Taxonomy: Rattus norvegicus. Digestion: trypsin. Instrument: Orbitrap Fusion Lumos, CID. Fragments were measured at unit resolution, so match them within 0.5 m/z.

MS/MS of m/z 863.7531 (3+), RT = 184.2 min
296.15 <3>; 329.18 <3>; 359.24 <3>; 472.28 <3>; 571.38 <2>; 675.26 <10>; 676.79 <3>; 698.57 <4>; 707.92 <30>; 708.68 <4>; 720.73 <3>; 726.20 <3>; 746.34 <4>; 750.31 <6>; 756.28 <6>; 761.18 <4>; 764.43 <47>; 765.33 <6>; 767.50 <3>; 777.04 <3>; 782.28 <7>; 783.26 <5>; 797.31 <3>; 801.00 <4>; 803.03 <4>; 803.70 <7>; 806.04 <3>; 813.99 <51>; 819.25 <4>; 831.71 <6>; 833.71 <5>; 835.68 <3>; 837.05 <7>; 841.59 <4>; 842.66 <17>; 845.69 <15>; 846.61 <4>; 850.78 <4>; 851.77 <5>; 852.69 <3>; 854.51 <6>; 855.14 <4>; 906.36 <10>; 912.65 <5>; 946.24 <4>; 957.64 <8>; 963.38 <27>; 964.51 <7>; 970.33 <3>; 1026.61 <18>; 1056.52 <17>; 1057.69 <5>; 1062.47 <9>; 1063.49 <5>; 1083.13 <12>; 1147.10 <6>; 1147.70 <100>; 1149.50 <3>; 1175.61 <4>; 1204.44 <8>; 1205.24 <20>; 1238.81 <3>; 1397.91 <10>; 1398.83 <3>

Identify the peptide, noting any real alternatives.
- (tmt)-QLGDNEAVTQEIVGC(cam)AHLENY - 0.99

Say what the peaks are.
  1147.70 b19(2+)
  813.99 b13(2+)
  764.43 b12(2+)
  707.92 b11(2+)
  963.38 y8
  1026.61 b17(2+)
  1056.52 b8
  842.66 b14(2+)
  1083.13 b18(2+)
  906.36 y7
  675.26 y5
  1062.47 y9
  957.64 b7 or b16(2+)
  1204.44 b20(2+)
  964.51 y8 13C
  1063.49 y9 13C
  1057.69 b8 13C
  746.34 y6
  1175.61 y10
  767.50 y13(2+)
  296.15 y2

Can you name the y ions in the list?
y2, y5, y6, y7, y8, y9, y10 and y13.

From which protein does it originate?
Vacuolar protein sorting-associated protein VTA1 homolog (Vta1, A6JP73), residues 73 to 93.

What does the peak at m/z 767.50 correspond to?
What appears at m/z 767.50 is y13(2+), namely the last 13 residues (TQEIVGCAHLENY), charge 2+.